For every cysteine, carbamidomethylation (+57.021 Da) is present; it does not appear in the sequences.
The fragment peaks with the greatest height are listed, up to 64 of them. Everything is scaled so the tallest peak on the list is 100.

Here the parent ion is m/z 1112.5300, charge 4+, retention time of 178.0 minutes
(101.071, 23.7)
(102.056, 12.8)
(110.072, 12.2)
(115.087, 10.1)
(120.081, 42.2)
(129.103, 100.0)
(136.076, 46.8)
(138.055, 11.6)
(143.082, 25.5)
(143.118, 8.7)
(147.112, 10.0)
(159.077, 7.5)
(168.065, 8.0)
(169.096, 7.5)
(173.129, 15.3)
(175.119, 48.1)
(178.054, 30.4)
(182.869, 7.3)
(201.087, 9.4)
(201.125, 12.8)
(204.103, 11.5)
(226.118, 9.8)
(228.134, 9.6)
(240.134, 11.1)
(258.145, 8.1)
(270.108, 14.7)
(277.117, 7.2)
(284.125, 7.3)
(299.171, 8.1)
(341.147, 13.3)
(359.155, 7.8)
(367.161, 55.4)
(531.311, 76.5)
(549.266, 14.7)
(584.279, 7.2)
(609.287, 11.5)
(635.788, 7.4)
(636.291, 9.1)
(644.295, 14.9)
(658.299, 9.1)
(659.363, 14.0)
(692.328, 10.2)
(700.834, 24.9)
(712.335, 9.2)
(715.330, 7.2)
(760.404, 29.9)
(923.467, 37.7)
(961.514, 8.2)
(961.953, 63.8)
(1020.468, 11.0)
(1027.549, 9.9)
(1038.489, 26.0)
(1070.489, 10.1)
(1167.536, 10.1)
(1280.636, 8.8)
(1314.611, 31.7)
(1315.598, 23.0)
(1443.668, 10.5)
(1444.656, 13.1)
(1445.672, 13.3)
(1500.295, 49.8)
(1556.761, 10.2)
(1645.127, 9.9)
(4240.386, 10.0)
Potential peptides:
1) AAESIDQKNDSQLVIEAYKSGFEPPGDIEFEDYTQPMKR as its M+1 isotope (fairly confident, 90%)
Modified residues: none
Bond coverage: 17 of 38
Species: Homo sapiens
Neutral mass: 4446.091 Da (M+1 peak)
Residues the ladder does not order: E3-S4, I5-Q7, K8-Q12, V14-E23, P25-D27, P36-K38
Fragment ions: y4 at 531.311; y16++ at 961.953; internal PPGD at 367.161; y1 at 175.119; immonium Y at 136.076; immonium F at 120.081; y7 at 923.467; y10 at 1314.611; y6 at 760.404; y8 at 1038.489; b2 at 143.082; b13++ at 700.834; immonium Q at 101.071; b12++ at 644.295; internal PGD at 270.108; y5 at 659.363; b27++ at 1445.672; b4-H2O at 341.147; immonium E at 102.056; y15+++ at 609.287; y11 at 1443.668; b13-NH3++ at 692.328; y12 at 1556.761; y9 at 1167.536; a2 at 115.087; internal QP at 226.118; internal AE at 201.087; b12-NH3++ iso1 at 636.291; b4 at 359.155; b12-NH3++ at 635.788; b7 at 715.330; internal FE at 277.117; y9++ at 584.279

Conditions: Sample source (organism): Homo sapiens. The proteins underwent trypsin digestion. Note that fragmentation was by HCD.